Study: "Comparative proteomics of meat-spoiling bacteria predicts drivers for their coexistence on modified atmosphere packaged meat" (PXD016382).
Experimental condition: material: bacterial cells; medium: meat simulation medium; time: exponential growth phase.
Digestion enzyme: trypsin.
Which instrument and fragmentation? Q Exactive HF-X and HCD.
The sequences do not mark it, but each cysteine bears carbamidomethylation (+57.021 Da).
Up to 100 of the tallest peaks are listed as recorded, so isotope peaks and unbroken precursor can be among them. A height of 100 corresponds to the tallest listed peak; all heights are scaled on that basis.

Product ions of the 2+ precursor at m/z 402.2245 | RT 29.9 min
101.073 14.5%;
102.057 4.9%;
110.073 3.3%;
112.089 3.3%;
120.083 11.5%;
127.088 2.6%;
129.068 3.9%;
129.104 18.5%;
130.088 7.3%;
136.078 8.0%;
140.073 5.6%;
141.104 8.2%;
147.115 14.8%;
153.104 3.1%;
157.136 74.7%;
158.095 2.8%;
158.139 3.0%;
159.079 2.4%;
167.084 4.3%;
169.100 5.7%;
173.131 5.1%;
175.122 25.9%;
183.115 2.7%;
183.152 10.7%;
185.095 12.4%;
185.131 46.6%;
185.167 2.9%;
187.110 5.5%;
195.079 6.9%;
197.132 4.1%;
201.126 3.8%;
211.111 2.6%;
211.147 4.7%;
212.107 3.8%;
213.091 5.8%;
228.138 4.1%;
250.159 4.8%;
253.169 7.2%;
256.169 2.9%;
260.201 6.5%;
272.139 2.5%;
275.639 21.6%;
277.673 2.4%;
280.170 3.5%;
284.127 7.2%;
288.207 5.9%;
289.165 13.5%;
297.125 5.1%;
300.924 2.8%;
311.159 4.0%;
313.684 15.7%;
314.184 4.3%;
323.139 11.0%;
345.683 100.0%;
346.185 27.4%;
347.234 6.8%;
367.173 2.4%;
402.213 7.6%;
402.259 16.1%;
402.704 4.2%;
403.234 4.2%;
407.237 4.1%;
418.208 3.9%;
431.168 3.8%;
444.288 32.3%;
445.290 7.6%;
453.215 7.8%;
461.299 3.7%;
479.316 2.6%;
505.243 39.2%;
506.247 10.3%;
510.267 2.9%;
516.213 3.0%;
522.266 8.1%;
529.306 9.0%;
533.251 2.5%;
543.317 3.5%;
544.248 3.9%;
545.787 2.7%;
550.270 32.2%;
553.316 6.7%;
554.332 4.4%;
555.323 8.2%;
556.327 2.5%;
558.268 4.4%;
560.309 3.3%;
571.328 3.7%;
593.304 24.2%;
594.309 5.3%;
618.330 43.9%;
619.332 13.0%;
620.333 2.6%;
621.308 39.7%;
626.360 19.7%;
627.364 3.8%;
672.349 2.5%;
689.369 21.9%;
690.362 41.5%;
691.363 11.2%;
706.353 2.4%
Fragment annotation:
mz,ion
147.115,y1 +K
260.201,y2 +L
407.237,y3 +M[+15.9949]
522.266,y4 +D
593.304,y5 +A
690.362,y6 +P
345.683,y6^2
211.147,b2 +IP
544.248,b5 +ADM[+15.9949]
129.104,y1-H2O
130.088,y1-NH3
505.243,y4-NH3
529.306,y5-CH4SO
626.360,y6-CH4SO
672.349,y6-H2O
313.684,y6-CH4SO^2
183.152,a2
284.127,int. PAD
431.168,int. PADM[+15.9949]
314.184,y6-CH4SO^2 M+1
346.185,y6^2 M+1
506.247,y4-NH3 M+1
594.309,y5 M+1
627.364,y6-CH4SO M+1
691.363,y6 M+1
Shortlist:
1. IPADM[+15.9949]LK, high, 99%
Modifications: oxidation on M5
Elemental formula: C35H62N8O11S
Theoretical neutral mass: 802.4259 Da
Mass error: +10.7 ppm
Explained intensity: 37%